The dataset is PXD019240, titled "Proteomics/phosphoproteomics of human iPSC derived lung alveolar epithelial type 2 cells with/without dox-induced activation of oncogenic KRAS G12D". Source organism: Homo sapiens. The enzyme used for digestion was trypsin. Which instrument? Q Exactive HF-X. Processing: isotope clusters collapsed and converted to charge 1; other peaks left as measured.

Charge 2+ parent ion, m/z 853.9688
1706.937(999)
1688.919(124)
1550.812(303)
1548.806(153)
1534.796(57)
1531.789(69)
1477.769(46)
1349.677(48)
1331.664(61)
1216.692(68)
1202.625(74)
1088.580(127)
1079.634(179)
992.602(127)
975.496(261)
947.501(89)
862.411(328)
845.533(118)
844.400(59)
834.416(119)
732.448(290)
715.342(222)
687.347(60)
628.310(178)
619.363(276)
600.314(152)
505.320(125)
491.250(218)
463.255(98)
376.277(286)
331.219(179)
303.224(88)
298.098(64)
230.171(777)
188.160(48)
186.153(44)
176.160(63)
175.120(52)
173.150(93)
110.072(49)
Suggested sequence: (+229.16)-TC(+57.02)HSFIINEK(+229.16)
P(correct): 0.99
Modified residues: a TMT 6/10/11-plex tag on the N-terminus, carbamidomethylation on C2 and a TMT 6/10/11-plex tag on K10
Calculated mass: 1705.9227 Da
Cleavages seen: 9 of 9
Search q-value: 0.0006
Observed mass: 1705.923 Da
Ion assignments:
376.277  y1
505.320  y2
619.363  y3
732.448  y4
845.533  y5
992.602  y6
1079.634  y7
1216.692  y8
331.219  b1
491.250  b2
628.310  b3
715.342  b4
862.411  b5
975.496  b6
1088.580  b7
1202.625  b8
1331.664  b9
844.400  b5-H2O
303.224  a1
463.255  a2
600.314  a3
687.347  a4
834.416  a5
947.501  a6
1706.937  precursor
298.098  internal C(+57.02)H
110.072  Imm-H
230.171  whole tag